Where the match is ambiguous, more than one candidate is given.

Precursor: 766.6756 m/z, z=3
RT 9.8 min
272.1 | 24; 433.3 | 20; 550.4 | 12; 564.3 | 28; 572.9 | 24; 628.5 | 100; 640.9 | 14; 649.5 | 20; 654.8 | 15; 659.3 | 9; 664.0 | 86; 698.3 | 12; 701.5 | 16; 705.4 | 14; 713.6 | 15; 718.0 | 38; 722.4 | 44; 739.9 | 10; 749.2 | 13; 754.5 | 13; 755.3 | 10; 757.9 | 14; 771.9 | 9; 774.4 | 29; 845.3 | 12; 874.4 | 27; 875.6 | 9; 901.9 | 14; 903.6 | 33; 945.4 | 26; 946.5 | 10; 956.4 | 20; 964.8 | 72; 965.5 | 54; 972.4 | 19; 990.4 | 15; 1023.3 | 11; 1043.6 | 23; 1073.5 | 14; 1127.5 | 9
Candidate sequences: {"(+304.21)-QPEDESHQAFSQNGS(+79.97)PR": "very likely, 90%", "(+304.21)-QPEDESHQAFS(+79.97)QNGSPR": "long shot, 5%"}
PTMs: a TMTpro tag on the N-terminus and phosphorylation on S15
Elemental formula: C86[13C]7H142N27[15N]2O37P
Precursor error: +0.7 ppm
Share of listed intensity explained: 62%
Bonds covered: 11 of 16
Taxon: Mus musculus
Observed mass: 2297.005 Da
Order taken from the database: P2-E3, F10-Q12, G14-S15, P16-R17
Matched peaks (first sequence): 272.1 is y2; 433.3 is b1; 564.3 is b7^2; 628.5 is b8^2; 649.5 is y12-H3PO4^2; 654.8 is y11^2 or b9-H2O^2; 659.3 is b3; 664.0 is b9^2; 698.3 is y12^2; 774.4 is b4; 845.3 is b12^2; 874.4 is y8-H3PO4; 901.9 is b13^2; 903.6 is b5; 945.4 is y9-H3PO4; 946.5 is y9-H3PO4+i; 964.8 is b15-H3PO4^2; 972.4 is y8; 990.4 is b6; 1073.5 is y10-H3PO4; 1127.5 is b7

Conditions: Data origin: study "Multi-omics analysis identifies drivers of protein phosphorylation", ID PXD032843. Derived from Mus musculus. The sample: strain: Collaborative Cross strains (mixed in multiplex); material: kidney; treatment: fasted 6 hours; extract: Fe-NTA phosphopeptide enrichment; multiplexed samples: male and female mice of 58 Collaborative Cross strains plus pooled reference. The protease used was trypsin. For these spectra the fragmentation method was CID. Low-resolution MS/MS; allow 0.5 m/z on fragment masses.